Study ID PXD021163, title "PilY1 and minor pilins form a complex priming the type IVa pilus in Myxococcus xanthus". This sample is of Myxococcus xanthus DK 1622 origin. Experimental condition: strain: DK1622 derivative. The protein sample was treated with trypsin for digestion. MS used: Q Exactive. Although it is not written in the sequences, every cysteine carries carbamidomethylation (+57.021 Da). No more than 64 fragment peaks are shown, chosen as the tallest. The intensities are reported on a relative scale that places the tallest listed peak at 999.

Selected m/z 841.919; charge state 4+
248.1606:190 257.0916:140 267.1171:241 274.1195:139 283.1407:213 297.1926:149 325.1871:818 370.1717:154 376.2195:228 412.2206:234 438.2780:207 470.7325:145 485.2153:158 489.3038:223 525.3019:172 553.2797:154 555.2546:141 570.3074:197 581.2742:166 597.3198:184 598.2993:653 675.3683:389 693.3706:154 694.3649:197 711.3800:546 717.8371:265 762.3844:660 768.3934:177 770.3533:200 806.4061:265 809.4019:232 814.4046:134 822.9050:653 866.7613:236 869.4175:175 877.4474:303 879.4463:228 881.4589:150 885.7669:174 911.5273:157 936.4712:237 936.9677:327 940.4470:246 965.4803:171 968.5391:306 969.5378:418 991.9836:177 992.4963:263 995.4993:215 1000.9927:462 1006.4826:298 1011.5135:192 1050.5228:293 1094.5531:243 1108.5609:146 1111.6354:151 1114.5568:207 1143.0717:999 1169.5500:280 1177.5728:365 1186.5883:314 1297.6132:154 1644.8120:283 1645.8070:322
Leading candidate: WSPNIIGPQSGGAVENLPLHQYEAMGEIQTK - confident
Modified residues: none | Cleavages seen: 22 of 30 | Source protein: Type VI secretion protein (MXAN_4808, Q1D304) | Residues: 296-326 | Protein's organism: Myxococcus xanthus | Precursor neutral mass: 3363.647 Da
Fragment matches: y2 = 248.1606; b2 = 274.1195; int GPQ = 283.1407; int PNI = 325.1871; int GPQS = 370.1717; y3 = 376.2195; int SPNI = 412.2206; b4 = 485.2153; y4 = 489.3038; a5 = 570.3074; b5-NH3 = 581.2742; b5 = 598.2993; y6 = 675.3683; b6-H2O = 693.3706; b6-NH3 = 694.3649; b6 = 711.3800; y12++ = 717.8371; y21+++ = 762.3844; y7 = 806.4061; y14-NH3++ = 814.4046; y14++ = 822.9050; y8 = 877.4474; y15++ = 879.4463; y16++ = 936.4712; y16++ iso1 = 936.9677; y17-H2O++ = 991.9836; y17++ = 1000.9927; y9 = 1006.4826; y18++ = 1050.5228; y20++ = 1114.5568; y21++ = 1143.0717; y10 = 1169.5500; b12-NH3 = 1177.5728; y22++ = 1186.5883; y11 = 1297.6132; y14 = 1644.8120; y14 iso1 = 1645.8070